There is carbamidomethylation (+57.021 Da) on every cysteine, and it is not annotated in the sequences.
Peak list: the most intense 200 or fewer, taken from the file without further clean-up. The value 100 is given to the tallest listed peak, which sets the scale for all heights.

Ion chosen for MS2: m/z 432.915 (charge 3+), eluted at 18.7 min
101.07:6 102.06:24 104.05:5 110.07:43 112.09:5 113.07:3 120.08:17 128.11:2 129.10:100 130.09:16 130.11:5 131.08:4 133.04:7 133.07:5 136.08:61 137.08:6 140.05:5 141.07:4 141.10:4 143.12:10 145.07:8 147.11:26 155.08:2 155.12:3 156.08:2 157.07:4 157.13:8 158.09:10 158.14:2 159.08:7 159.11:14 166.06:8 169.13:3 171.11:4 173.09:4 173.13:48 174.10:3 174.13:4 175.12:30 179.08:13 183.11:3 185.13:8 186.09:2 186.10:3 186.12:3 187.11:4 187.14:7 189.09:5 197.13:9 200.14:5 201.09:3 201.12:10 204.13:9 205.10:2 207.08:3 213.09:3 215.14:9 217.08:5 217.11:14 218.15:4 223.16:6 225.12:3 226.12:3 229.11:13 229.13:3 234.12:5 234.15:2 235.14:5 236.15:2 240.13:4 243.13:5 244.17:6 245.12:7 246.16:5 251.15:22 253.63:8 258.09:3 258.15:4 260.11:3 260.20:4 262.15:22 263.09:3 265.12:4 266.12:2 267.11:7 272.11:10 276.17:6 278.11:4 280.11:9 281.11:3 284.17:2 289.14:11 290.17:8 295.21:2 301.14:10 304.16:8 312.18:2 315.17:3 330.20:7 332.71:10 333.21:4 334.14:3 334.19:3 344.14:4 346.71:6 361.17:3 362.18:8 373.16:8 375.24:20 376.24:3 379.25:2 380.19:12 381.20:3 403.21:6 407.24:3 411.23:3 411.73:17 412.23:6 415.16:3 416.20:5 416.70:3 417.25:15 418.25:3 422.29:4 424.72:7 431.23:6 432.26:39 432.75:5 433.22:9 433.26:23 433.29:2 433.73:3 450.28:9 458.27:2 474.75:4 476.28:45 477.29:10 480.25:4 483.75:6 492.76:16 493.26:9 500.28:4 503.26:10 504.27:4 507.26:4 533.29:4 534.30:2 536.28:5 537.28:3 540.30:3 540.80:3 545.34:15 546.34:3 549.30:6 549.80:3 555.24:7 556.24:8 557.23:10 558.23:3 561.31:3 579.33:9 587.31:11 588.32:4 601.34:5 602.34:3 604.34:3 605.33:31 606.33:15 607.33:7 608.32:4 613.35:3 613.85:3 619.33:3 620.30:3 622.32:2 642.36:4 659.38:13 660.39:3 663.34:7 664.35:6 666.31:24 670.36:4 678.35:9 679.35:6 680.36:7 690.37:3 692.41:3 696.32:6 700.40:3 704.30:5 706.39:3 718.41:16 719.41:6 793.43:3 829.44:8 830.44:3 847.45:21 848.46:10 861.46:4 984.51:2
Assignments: y1 +R 175.12 | y2 +S 262.15 | y3 +L 375.24 | y4 +T 476.28 | y5 +E 605.33 | y6 +L 718.41 | y7 +E 847.45 | y8 +H 984.51 | y8^2 492.76 | y9^2 +L 549.30 | y10^2 +K 613.35 | b2 +AK 200.14 | b4 +LH 450.28 | b5 +E 579.33 | b5^2 290.17 | b6 +L 692.41 | b6^2 346.71 | b7^2 +E 411.23 | y1-NH3 158.09 | y2-NH3 245.12 | y4-H2O 458.27 | y5-H2O 587.31 | y6-H2O 700.40 | y7-H2O 829.44 | y8-H2O^2 483.75 | y9-H2O^2 540.30 | y10-H2O^2 604.34 | b2-NH3 183.11 | b3-H2O 295.21 | b5-H2O 561.31 | a4 422.29 | internal LHE-H2O 362.18 | internal KLH 379.25 | internal LHE 380.19 | immonium E 102.06 | immonium H 110.07 | immonium R-NH3 112.09 | y3 iso1 376.24 | internal LHE iso1 381.20 | y4 iso1 477.29 | y8^2 iso1 493.26 | y9-H2O^2 iso1 540.80 | y9^2 iso1 549.80 | y5-H2O iso1 588.32 | y5 iso1 606.33 | y5 iso2 607.33 | y10^2 iso1 613.85 | y6 iso1 719.41 | y7-H2O iso1 830.44 | y7 iso1 848.46
Matches:
#1 AKLHELETLSR, probability 0.99
Modified residues: none
Bond coverage: 10 of 10
From protein: Myosin-10-like (LOC116307794, A0A6P8J216)
Protein positions: 1787-1797
Measured neutral mass: 1295.723 Da
Order taken from the database: none

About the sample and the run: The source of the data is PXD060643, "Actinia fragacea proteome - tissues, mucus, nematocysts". The sample material stems from Actinia fragacea. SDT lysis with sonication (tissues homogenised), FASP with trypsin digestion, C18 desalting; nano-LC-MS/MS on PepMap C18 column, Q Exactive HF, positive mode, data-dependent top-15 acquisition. Recorded for this sample: extract: SDT buffer protein extract, trypsin digest. Proteolysis: trypsin. Acquisition: HCD on Q Exactive HF.